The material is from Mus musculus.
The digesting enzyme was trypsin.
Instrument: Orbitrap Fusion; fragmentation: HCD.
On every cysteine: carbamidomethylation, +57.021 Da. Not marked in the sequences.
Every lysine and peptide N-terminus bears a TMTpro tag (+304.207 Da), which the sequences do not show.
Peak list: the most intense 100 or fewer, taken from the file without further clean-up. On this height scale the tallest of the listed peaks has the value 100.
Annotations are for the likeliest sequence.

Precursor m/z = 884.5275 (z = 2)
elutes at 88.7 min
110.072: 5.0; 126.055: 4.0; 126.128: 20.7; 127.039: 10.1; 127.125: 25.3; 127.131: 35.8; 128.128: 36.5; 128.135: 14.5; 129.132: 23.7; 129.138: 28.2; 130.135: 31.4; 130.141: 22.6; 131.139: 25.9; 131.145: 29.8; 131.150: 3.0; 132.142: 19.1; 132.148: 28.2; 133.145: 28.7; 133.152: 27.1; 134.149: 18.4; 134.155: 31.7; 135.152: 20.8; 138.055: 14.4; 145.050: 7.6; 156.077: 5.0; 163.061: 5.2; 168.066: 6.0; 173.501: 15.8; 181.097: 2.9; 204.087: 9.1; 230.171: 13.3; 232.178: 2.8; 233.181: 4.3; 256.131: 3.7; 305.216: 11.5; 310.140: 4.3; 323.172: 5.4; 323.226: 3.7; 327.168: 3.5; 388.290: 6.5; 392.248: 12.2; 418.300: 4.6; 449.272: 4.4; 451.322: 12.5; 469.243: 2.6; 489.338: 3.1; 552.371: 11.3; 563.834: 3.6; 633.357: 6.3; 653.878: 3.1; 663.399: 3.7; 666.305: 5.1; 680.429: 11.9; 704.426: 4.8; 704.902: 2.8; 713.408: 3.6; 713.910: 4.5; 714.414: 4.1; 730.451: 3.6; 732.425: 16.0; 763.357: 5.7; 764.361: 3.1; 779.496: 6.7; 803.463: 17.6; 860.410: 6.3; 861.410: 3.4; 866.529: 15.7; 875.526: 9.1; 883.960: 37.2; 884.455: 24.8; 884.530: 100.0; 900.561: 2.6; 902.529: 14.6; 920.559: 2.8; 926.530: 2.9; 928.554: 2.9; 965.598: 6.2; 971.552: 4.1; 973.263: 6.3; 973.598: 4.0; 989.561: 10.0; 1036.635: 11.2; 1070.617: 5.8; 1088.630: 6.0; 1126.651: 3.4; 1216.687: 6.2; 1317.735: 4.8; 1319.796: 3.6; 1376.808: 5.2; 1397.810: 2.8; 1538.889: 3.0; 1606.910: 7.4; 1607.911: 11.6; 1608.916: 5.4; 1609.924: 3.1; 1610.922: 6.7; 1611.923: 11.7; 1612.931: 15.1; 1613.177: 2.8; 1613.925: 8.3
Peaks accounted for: 884.530 p++ | 128.128 reporter | 127.131 reporter | 134.155 reporter | 130.135 reporter | 131.145 reporter | 133.145 reporter | 132.148 reporter | 129.138 reporter | 133.152 reporter | 131.139 reporter | 127.125 reporter | 129.132 reporter | 130.141 reporter | 135.152 reporter | 126.128 reporter | 132.142 reporter | 134.149 reporter | 803.463 b6 | 732.425 b5 | 866.529 y5 | 902.529 b7 | 128.135 reporter | 451.322 y1 | 392.248 b1 | 680.429 y3 | 305.216 intact tag | 552.371 y2 | 1036.635 y7 | 989.561 b8 | 875.526 p-H2O++ | 779.496 y4 | 633.357 b4 | 965.598 y6 | 1216.687 b10 | 1088.630 b9 | 1070.617 b9-H2O | 1376.808 y11 | 704.426 a5 | 1317.735 b11 | 449.272 b2 | 971.552 b8-H2O | 663.399 y3-NH3 | 1319.796 y10 | 131.150 reporter
Best candidate: SGPSVAVSVQTK [99%]
Formula: C65[13C]14H136N16[15N]4O24 | Mass error: +1.0 ppm | Intensity explained: 69% | Backbone bonds with an ion: 10 of 11 | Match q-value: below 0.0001 | Precursor neutral mass: 1767.040 Da
Probable co-eluting peptide: RPTTPAPTPTTPPQPPDPSKPPPGPMQH, charge 4, m/z 883.98; its peaks: 156.077 y1 | 666.305 y6 | 763.357 y7 | 860.410 y8 | 928.554 b6 | 1126.651 b8